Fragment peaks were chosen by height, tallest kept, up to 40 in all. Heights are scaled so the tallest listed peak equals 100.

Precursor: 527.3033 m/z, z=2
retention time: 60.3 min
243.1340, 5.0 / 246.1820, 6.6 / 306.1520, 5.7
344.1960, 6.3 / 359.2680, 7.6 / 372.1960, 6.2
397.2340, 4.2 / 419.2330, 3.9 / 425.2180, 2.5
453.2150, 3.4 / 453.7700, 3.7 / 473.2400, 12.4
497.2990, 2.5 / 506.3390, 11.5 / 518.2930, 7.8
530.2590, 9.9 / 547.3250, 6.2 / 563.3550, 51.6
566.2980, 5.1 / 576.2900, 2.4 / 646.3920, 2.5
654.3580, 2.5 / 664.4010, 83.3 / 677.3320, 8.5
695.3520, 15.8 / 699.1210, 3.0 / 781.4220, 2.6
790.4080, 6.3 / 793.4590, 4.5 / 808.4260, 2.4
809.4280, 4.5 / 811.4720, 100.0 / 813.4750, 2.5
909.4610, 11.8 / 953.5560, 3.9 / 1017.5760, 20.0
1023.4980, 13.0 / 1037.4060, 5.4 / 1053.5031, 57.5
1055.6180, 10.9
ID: ELFTGFIKV
Estimated confidence: 0.99
Monoisotopic mass: 1052.5906 Da
Error: +1.3 ppm
Matched intensity: 68%
From protein: E3 ubiquitin-protein ligase synoviolin (SYVN1, Q86TM6)
Residues: 216-224
Protein's organism: Homo sapiens
Order not fixed by the main ion series: E1-L2, K8-V9
Explained peaks: b2 243.13 | y2 246.18 | y3 359.27 | b3-H2O 372.20 | y7-H2O++ 397.23 | int. LFTG 419.23 | int. FTGF 453.22 | y8-H2O++ 453.77 | b4-H2O 473.24 | y4 506.34 | prec-H2O++ 518.29 | b5-H2O 530.26 | y5 563.36 | y6-H2O 646.39 | y6 664.40 | b6-H2O 677.33 | b6 695.35 | b7-H2O 790.41 | y7-H2O 793.46 | b7 808.43 | y7 811.47

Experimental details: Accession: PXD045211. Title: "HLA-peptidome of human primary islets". Sample organism: Homo sapiens. Experimental condition: material: pancreatic islets; clinical group: non-diabetic donor; treatment: none (untreated); extract: HLA class I-bound peptides (W6/32 immunoprecipitation). Protease treatment was omitted before the peptides were measured. Spectrometer: timsTOF SCP.